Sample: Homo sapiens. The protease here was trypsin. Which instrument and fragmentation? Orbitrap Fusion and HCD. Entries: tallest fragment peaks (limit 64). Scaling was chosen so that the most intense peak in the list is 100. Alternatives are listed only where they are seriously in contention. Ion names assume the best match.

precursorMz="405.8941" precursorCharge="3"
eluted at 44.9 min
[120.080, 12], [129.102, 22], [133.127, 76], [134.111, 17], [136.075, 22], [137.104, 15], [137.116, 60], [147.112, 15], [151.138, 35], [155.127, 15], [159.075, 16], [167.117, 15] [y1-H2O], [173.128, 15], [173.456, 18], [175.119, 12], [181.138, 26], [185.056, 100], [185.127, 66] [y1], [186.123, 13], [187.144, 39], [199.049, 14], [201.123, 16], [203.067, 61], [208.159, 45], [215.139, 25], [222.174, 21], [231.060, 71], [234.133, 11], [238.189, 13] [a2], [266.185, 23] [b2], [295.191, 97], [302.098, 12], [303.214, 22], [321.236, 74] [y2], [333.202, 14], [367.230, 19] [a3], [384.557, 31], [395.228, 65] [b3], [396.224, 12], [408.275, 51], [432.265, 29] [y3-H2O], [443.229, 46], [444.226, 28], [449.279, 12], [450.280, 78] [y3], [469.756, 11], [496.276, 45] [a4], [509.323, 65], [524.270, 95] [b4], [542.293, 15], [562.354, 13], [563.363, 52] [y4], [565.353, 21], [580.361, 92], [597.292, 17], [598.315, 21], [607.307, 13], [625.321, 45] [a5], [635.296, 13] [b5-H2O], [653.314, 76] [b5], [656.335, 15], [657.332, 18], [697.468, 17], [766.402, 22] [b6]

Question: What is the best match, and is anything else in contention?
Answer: R[+10.0083]VEEELEK[+8.0142]R[+10.0083]
Conf.: 99%
Runners-up: none in contention